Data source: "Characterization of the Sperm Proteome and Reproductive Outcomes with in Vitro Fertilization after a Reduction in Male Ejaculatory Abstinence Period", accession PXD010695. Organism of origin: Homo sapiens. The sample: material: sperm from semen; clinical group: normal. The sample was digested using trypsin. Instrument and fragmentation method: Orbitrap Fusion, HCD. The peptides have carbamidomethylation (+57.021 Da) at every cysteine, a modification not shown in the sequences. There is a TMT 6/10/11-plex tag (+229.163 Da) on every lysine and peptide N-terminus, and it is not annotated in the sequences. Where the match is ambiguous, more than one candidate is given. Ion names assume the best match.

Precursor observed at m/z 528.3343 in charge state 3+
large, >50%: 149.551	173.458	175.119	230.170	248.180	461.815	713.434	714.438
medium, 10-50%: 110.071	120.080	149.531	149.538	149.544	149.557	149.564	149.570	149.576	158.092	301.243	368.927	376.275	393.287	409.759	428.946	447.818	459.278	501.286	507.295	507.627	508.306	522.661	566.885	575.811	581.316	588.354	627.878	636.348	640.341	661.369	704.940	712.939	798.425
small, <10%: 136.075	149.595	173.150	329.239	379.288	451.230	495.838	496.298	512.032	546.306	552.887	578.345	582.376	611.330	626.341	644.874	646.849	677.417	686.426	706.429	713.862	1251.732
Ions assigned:
| m/z | ion |
|---|---|
| 175.12 | y1 +R |
| 451.23 | y3 +FE |
| 661.37 | y5 +PI |
| 798.43 | y6 +H |
| 578.35 | y7²⁺ +K |
| 627.88 | y8²⁺ +V |
| 329.24 | b1 +V |
| 393.29 | b3²⁺ +VK |
| 461.82 | b4²⁺ +H |
| 566.89 | b6²⁺ +PI |
| 704.94 | b8²⁺ +FE |
| 158.09 | y1-NH3 |
| 546.31 | y4-H2O |
| 301.24 | a1 |
| 522.66 | precursor-NH3³⁺ |
| 110.07 | imm(H) |
| 120.08 | imm(F) |
| 230.17 | cleaved tag |
ID: VVKHPIFER 0.99
Backbone bonds with an ion: 6 of 8
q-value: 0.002
Protein's organism: Homo sapiens
Residues the ladder does not order: P5-I6, F7-E8